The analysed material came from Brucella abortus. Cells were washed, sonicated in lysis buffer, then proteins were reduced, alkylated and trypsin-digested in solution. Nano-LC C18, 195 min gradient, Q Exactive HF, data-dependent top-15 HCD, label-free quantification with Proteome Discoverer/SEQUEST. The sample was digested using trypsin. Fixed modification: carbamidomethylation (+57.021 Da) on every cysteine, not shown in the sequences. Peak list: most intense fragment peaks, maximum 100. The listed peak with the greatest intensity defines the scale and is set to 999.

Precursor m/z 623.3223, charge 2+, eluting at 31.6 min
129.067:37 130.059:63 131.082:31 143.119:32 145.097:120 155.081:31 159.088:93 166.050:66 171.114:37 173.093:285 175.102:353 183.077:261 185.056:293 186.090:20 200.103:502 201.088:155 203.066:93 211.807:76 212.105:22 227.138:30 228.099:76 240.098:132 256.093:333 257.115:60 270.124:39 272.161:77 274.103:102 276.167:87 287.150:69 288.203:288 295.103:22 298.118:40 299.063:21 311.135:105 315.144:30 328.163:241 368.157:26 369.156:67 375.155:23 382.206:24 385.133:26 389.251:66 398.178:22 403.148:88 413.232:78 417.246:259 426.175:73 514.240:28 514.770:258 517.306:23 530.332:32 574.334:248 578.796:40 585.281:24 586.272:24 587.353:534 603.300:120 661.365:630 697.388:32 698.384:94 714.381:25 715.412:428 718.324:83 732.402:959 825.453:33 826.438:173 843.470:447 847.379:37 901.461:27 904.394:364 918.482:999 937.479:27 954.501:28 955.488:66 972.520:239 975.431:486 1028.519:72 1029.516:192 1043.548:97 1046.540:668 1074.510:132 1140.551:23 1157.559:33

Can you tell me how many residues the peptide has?
It contains 11 residues.

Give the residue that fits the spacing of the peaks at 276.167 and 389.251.
The gap is 113.084, which matches leucine or isoleucine (L/I), residue mass 113.084.

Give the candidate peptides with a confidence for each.
- AQQWASGQITR (prob. 99%)

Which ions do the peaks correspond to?
918.482 -> y8 | 732.402 -> y7 | 1046.540 -> y9 | 661.365 -> y6 | 200.103 -> b2 | 183.077 -> b2-NH3 | 514.770 -> y9-H2O^2 | 574.334 -> y5 | 328.163 -> b3 | 1029.516 -> y9-NH3 | 311.135 -> b3-NH3 | 276.167 -> y2 | 287.150 -> int QW-CO | 389.251 -> y3 | 578.796 -> y10-H2O^2 | 315.144 -> int QW | 514.240 -> b4 | 901.461 -> y8-NH3 | 585.281 -> b5 | 517.306 -> y4
Probable second peptide in the scan: DSAEQQGIEIR (2+), giving 203.066 -> b2 | 274.103 -> b3 | 288.203 -> y2 | 403.148 -> b4 | 417.246 -> y3 | 530.332 -> y4 | 587.353 -> y5 | 715.412 -> y6 | 843.470 -> y7 | 972.520 -> y8 | 1043.548 -> y9